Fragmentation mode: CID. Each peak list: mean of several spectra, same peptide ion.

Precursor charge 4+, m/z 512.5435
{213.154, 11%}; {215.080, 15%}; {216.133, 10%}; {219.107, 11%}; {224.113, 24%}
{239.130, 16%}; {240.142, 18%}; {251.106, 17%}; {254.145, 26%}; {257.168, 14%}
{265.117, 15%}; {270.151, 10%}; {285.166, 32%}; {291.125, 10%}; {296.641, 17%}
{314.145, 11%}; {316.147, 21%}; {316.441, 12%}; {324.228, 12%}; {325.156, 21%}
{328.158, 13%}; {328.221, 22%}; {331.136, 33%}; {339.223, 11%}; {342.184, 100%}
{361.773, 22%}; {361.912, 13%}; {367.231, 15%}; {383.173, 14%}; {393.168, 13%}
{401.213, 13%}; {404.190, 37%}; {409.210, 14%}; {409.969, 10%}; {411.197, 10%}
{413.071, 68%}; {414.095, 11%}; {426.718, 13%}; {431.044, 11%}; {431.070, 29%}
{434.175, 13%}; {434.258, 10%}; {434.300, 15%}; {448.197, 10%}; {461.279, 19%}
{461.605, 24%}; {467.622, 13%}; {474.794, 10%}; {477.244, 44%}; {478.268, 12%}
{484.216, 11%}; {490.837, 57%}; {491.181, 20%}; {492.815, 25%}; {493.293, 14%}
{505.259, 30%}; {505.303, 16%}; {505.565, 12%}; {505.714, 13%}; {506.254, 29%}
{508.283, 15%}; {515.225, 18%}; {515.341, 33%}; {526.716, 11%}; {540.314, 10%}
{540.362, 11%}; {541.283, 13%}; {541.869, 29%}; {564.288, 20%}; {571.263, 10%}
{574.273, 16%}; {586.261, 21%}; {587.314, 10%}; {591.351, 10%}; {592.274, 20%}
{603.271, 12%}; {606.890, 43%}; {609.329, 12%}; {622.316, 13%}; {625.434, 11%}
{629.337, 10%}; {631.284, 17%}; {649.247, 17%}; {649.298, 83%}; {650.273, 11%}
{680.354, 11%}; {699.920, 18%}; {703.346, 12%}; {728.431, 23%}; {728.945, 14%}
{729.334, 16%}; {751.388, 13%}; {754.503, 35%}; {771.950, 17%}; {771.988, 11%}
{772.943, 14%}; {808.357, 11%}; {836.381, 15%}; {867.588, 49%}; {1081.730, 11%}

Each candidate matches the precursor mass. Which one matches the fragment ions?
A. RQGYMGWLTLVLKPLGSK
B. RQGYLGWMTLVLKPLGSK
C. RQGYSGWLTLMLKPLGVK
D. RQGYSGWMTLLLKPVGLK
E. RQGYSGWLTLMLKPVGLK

RQGYSGWMTLLLKPVGLK, labeled D. Ion matches (b and y): 4 for A, 4 for B, 14 for C, 17 for D and 14 for E.

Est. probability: 99%
Peak annotations: int PVG = 254.145 | y5^2 = 257.168 | b2 = 285.166 | b5^2 = 296.641 | b6-18^2 = 316.147 | b6^2 = 325.156 | int TLL = 328.221 | int SGW = 331.136 | b3 = 342.184 | int PVGL = 367.231 | y8^2 = 434.300 | a4 = 477.244 | y9^2 = 490.837 | b4 = 505.259 | precursor-17^4 = 508.283 | a5 = 564.288 | b5-18 = 574.273 | b5 = 592.274 | y11^2 = 606.890 | b6-18 = 631.284 | b6 = 649.298 | y12^2 = 699.920 | y13^2 = 728.431 | y13^2 iso1 = 728.945 | y7 = 754.503 | y14^2 = 771.950 | y8 = 867.588 | y10 = 1081.730